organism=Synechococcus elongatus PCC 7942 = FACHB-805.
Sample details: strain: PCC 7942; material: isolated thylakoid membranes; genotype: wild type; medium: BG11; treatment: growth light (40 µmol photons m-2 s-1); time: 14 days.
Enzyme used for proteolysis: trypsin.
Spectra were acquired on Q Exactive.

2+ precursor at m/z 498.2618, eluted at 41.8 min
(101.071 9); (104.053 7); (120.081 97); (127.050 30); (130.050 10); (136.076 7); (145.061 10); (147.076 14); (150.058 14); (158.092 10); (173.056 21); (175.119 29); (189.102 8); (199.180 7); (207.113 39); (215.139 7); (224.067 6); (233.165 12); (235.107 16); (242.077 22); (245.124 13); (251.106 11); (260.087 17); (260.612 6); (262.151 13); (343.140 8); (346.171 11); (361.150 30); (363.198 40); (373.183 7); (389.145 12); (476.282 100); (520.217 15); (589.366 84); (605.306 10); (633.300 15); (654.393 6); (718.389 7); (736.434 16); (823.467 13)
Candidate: GDSFILTSR (prob. 99%)
Mods: none; Molecular formula: C43H70N12O15; Explained intensity: 70%; Bond coverage: 7 of 8; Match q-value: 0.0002; From protein: Pyruvate kinase (Synpcc7942_0098, Q31S39); Location: 93-101; Order taken from the database: G1-D2
Labelled peaks:
120.081: imm(F)
145.061: a2
158.092: y1-NH3
173.056: b2
175.119: y1
207.113: int SF-CO
215.139: int LT
235.107: int SF
242.077: b3-H2O
245.124: y2-NH3
260.087: b3
262.151: y2
346.171: y3-NH3
363.198: y3
389.145: b4-H2O
476.282: y4
589.366: y5
736.434: y6
823.467: y7